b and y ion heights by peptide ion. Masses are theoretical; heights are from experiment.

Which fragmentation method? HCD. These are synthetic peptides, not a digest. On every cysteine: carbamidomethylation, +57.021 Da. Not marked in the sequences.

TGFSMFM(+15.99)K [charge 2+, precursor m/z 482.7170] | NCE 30
147.113 [10] (y1)
159.076 [54] (b2)
294.148 [26] (y2)
306.145 [11] (b3)
330.148 [1] (y5²⁺)
393.177 [4] (b4)
403.682 [11] (y6²⁺)
441.217 [32] (y3)
572.257 [30] (y4)
659.289 [100] (y5)
671.286 [1] (b6)
806.358 [37] (y6)
863.379 [33] (y7)

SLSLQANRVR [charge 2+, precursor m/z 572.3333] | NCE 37
175.119 [75] (y1)
201.123 [100] (b2)
274.187 [16] (y2)
288.155 [61] (b3)
308.188 [5] (y5²⁺)
372.217 [10] (y6²⁺)
401.239 [4] (b4)
428.759 [19] (y7²⁺)
430.288 [4] (y3)
435.743 [2] (b8²⁺)
472.275 [46] (y8²⁺)
485.277 [2] (b9²⁺)
528.817 [14] (y9²⁺)
544.331 [7] (y4)
600.335 [2] (b6)
615.369 [21] (y5)
743.427 [24] (y6)
856.511 [10] (y7)
870.479 [24] (b8)
943.543 [22] (y8)
969.548 [10] (b9)

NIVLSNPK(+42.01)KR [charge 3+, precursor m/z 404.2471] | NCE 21
228.134 [9] (b2)
285.690 [1] (y4²⁺)
327.203 [2] (b3)
342.711 [2] (y5²⁺)
386.227 [12] (y6²⁺)
442.769 [33] (y7²⁺)
492.303 [100] (y8²⁺)
548.846 [3] (y9²⁺)
570.372 [4] (y4)
684.415 [1] (y5)
771.447 [7] (y6)

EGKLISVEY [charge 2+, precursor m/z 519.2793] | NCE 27
182.081 [100] (y1)
311.124 [10] (y2)
315.166 [4] (b3)
428.250 [8] (b4)
428.742 [3] (b8²⁺)
541.334 [10] (b5)
628.366 [6] (b6)
727.435 [14] (b7)
856.477 [21] (b8)

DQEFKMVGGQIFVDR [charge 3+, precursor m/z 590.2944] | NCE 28
175.119 [11] (y1)
244.093 [30] (b2)
268.645 [9] (y4²⁺)
290.146 [8] (y2)
325.187 [5] (y5²⁺)
373.135 [11] (b3)
389.214 [27] (y3)
496.729 [4] (b9²⁺)
520.204 [4] (b4)
536.283 [100] (y4)
560.758 [6] (b10²⁺)
617.300 [4] (b11²⁺)
625.340 [9] (y11²⁺)
648.299 [2] (b5)
649.367 [45] (y5)
698.874 [11] (y12²⁺)
763.395 [21] (y13²⁺)
777.425 [6] (y6)
779.339 [11] (b6)
834.447 [5] (y7)
878.408 [12] (b7)
891.468 [23] (y8)
935.429 [3] (b8)
990.537 [8] (y9)
992.451 [5] (b9)
1120.509 [15] (b10)
1233.593 [2] (b11)

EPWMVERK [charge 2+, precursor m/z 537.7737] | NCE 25
147.113 [10] (y1)
303.214 [50] (y2)
424.726 [100] (y6²⁺)
432.257 [70] (y3)
473.252 [80] (y7²⁺)
531.325 [100] (y4)
662.365 [60] (y5)
848.445 [50] (y6)
928.435 [10] (b7)

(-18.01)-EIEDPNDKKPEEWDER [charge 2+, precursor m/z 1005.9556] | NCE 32
175.119 [12] (y1)
225.123 [3] (b2)
304.162 [61] (y2)
354.166 [3] (b3)
419.188 [3] (y3)
469.193 [5] (b4)
544.754 [2] (y8²⁺)
605.268 [9] (y4)
608.801 [9] (y9²⁺)
666.315 [2] (y10²⁺)
723.336 [3] (y11²⁺)
734.310 [9] (y5)
771.863 [71] (y12²⁺)
795.316 [2] (b7)
829.376 [4] (y13²⁺)
863.353 [3] (y6)
893.898 [1] (y14²⁺)
960.406 [100] (y7)
1051.505 [12] (b9)
1088.501 [25] (y8)
1216.596 [11] (y9)
1331.623 [3] (y10)
1406.643 [1] (b12)
1445.666 [2] (y11)
1542.718 [2] (y12)
1707.750 [3] (b14)

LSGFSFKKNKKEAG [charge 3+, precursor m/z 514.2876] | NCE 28
201.123 [12] (b2)
404.214 [2] (y4)
525.309 [2] (y9²⁺)
568.825 [10] (y10²⁺)
569.324 [5] (b10²⁺)
642.359 [6] (y11²⁺)
646.352 [2] (y6)
670.870 [72] (y12²⁺)
714.386 [100] (y13²⁺)
774.447 [2] (y7)

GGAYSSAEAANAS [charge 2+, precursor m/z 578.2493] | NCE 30
106.050 [55] (y1)
177.087 [77] (y2)
186.087 [100] (b3)
291.130 [23] (y3)
349.151 [23] (b4)
436.183 [25] (b5)
523.215 [12] (b6)
562.247 [9] (y6)
594.252 [14] (b7)
723.294 [37] (b8)
794.332 [66] (b9)
865.369 [54] (b10)
979.412 [38] (b11)
1050.449 [11] (b12)

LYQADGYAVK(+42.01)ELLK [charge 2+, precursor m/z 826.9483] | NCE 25
147.113 [19] (y1)
260.197 [15] (y2)
277.155 [40] (b2)
373.281 [13] (y3)
405.213 [74] (b3)
476.250 [23] (b4)
502.324 [24] (y4)
531.813 [1] (y9²⁺)
591.277 [24] (b5)
648.299 [7] (b6)
672.429 [58] (y5)
688.875 [53] (y12²⁺)
770.406 [15] (y13²⁺)
771.497 [39] (y6)
811.362 [15] (b7)
842.535 [84] (y7)
882.399 [8] (b8)
981.468 [8] (b9)
1005.598 [26] (y8)
1062.619 [63] (y9)
1151.573 [2] (b10)
1177.646 [86] (y10)
1248.683 [100] (y11)
1280.616 [3] (b11)
1376.742 [32] (y12)
1393.700 [5] (b12)
1506.784 [2] (b13)

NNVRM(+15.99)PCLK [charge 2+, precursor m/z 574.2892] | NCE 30
147.113 [100] (y1)
229.093 [80] (b2)
260.197 [60] (y2)
328.162 [20] (b3)
444.694 [20] (b7²⁺)
484.263 [40] (b4)
517.280 [80] (y4)
631.298 [20] (b5)
820.417 [40] (y6)
888.381 [40] (b7)
1001.466 [40] (b8)

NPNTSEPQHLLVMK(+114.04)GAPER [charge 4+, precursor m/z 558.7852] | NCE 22
175.119 [6] (y1)
212.103 [11] (b2)
236.629 [3] (y4²⁺)
386.209 [20] (y6²⁺)
401.214 [76] (y3)
451.729 [17] (y7²⁺)
472.251 [19] (y4)
501.263 [7] (y8²⁺)
503.223 [5] (b9²⁺)
529.273 [100] (y5)
530.624 [42] (y13³⁺)
568.623 [14] (b14³⁺)
573.638 [10] (y14³⁺)
602.649 [16] (y15³⁺)
611.309 [17] (b16³⁺)
614.348 [7] (y10²⁺)
616.307 [24] (b11²⁺)
636.332 [14] (y16³⁺)
643.268 [6] (b6)
665.841 [38] (b12²⁺)
674.346 [20] (y17³⁺)
682.877 [7] (y11²⁺)
706.697 [13] (y18³⁺)
731.361 [28] (b13²⁺)
771.411 [9] (y6)
795.433 [7] (y13²⁺)